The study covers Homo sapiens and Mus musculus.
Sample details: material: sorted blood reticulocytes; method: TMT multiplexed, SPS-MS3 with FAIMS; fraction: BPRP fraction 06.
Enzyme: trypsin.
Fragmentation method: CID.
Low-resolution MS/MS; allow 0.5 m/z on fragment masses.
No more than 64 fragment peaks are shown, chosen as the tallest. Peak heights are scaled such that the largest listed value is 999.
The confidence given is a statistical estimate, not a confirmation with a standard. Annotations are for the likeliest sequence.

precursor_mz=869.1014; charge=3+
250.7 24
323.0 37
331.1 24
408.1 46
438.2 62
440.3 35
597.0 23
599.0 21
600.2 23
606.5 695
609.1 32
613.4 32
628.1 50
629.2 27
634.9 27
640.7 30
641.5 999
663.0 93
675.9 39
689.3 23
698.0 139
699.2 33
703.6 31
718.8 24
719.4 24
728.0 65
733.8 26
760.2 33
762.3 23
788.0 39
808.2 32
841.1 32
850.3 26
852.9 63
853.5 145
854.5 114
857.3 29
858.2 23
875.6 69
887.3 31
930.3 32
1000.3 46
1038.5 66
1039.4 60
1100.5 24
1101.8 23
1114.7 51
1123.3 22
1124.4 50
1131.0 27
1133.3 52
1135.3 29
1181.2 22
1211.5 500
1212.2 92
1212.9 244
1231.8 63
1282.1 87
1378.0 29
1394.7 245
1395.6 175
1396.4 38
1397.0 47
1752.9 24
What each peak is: 440.3 is y4, 628.1 is y6 +ST, 853.5 is y8 +PQ, 1000.3 is y9 +F, 1114.7 is y10 +N, 1211.5 is y11 +P, 606.5 is y11^2+, 663.0 is y12^2+ +I, 613.4 is b4, 875.6 is b6 +FD, 1038.5 is b7 +Y, 641.5 is b9^2+ +NE, 1394.7 is b10 +I, 698.0 is b10^2+, 1752.9 is b13 +PNF, 1133.3 is b18^2+, 629.2 is y6 isotope, 1395.6 is b10 isotope
First choice: [+229.1629]-AAQIFDYNEIPNFPQSTVQGH - firm, 99%
Modified residues: a TMT 6/10/11-plex tag on the N-terminus | Chemical formula: C115[13C]4H174N29[15N]O36 | Theoretical neutral mass: 2604.2812 Da | Error: +0.5 ppm | Share of listed intensity explained: 64% | Bond coverage: 11 of 20 | From protein: Purine nucleoside phosphorylase (Pnp2, Q9D8C9) | Organism: Mus musculus | Specificity: one end was not made by the enzyme | Order not fixed by the main ion series: A1-I4, F5-D6, N8-E9, P14-Q15, S16-T17, Q19-H21